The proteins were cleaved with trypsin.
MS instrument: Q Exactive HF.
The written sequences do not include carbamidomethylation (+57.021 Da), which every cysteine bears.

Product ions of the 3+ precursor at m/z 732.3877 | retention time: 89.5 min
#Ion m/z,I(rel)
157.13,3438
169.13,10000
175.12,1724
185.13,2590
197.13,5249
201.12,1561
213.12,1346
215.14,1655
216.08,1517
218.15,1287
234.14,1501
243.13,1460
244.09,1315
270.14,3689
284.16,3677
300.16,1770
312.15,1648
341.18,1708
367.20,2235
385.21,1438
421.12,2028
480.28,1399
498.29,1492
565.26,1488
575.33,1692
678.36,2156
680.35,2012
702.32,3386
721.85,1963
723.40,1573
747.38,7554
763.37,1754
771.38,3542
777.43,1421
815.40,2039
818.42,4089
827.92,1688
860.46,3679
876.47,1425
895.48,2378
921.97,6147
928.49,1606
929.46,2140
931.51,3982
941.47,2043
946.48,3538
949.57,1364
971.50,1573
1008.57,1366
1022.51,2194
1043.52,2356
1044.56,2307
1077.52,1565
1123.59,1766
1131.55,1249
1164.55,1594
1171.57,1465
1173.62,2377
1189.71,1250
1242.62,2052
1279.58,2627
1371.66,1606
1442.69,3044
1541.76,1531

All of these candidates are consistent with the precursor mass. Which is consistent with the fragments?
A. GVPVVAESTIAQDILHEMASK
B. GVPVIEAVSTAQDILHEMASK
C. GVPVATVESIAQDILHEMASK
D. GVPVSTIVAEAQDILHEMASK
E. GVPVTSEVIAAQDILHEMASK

Choice D, GVPVSTIVAEAQDILHEMASK. How many b and y ions does each candidate match? 11 for A, 10 for B, 11 for C, 16 for D and 11 for E.

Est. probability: 99%
Identified fragments:
234.14,y2
565.26,y5
702.32,y6
815.40,y7
928.49,y8
1043.52,y9
1171.57,y10
1242.62,y11
1371.66,y12
1442.69,y13
721.85,y13^2+
1541.76,y14
771.38,y14^2+
827.92,y15^2+
921.97,y17^2+
971.50,y18^2+
680.35,y19^3+
284.16,int PVS
300.16,int VAE
385.21,int PVST
498.29,int PVSTI